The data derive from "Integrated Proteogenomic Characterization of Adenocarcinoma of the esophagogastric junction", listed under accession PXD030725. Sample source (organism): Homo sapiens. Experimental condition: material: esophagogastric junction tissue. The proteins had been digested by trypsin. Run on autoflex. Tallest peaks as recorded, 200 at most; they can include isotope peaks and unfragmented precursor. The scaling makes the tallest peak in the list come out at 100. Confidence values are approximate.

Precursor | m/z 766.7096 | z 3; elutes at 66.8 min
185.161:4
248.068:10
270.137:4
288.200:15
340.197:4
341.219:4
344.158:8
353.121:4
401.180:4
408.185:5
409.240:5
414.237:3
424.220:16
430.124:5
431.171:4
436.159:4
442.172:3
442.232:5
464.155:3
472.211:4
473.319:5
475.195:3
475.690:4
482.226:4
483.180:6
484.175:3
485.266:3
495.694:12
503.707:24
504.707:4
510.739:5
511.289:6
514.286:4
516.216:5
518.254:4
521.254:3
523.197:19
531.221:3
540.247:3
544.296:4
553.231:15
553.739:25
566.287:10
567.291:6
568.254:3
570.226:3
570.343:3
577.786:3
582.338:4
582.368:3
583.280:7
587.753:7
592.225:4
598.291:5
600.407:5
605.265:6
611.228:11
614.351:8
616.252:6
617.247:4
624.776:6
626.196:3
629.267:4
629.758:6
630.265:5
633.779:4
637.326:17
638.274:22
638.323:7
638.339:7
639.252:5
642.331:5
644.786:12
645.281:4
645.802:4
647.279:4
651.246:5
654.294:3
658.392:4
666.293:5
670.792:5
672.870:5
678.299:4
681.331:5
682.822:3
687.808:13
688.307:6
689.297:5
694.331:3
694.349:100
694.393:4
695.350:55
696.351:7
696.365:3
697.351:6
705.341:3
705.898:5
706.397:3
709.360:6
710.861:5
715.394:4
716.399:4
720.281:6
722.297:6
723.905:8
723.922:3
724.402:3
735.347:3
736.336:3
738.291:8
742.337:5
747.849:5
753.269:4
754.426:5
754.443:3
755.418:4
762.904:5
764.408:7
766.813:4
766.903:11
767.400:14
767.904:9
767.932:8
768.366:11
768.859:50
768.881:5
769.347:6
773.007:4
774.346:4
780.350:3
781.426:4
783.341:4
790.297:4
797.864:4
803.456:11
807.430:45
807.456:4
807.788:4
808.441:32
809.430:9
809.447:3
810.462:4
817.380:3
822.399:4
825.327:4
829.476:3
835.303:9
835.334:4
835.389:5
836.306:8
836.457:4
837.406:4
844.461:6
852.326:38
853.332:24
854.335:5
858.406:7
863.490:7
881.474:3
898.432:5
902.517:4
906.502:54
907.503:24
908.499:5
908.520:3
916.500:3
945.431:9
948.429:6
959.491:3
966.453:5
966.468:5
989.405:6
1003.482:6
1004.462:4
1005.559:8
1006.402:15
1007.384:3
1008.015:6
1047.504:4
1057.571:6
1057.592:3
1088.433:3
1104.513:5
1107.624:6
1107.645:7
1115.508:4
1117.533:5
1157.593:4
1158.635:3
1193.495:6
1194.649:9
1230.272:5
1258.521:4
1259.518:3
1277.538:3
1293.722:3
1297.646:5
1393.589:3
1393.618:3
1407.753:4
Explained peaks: 288.200 y2, 566.287 y4, 637.326 y5, 694.349 y6, 807.430 y7, 906.502 y8, 1005.559 y9, 723.905 y14++, 248.068 b2, 523.197 b4, 738.291 b6, 852.326 b7, 1006.402 b9, 638.339 y12-NH3++, 715.394 y14-NH3++, 592.225 b5-H2O, 720.281 b6-H2O, 835.303 b7-NH3, 1088.433 b10-NH3, 341.219 int(VLGA), 567.291 y4 iso1, 695.350 y6 iso1, 696.351 y6 iso2, 697.351 y6 iso3, 724.402 y14++ iso1, 808.441 y7 iso1, 809.447 y7 iso2, 836.306 b7-NH3 iso1, 853.332 b7 iso1, 854.335 b7 iso2, 907.503 y8 iso1, 908.499 y8 iso2
Suggested sequence: SC(cam)FQSQNPGVSTVVLGAYDLR [99%]
Calculated monoisotopic mass: 2297.1110 Da; Precursor mass error: -1.8 ppm; Bond coverage: 12 of 20; Protein's organism: Homo sapiens; Measured neutral mass: 2297.107 Da; Order taken from the database: S1-C2, F3-Q4, S5-Q6, P8-G9, V10-T12, Y18-D19, L20-R21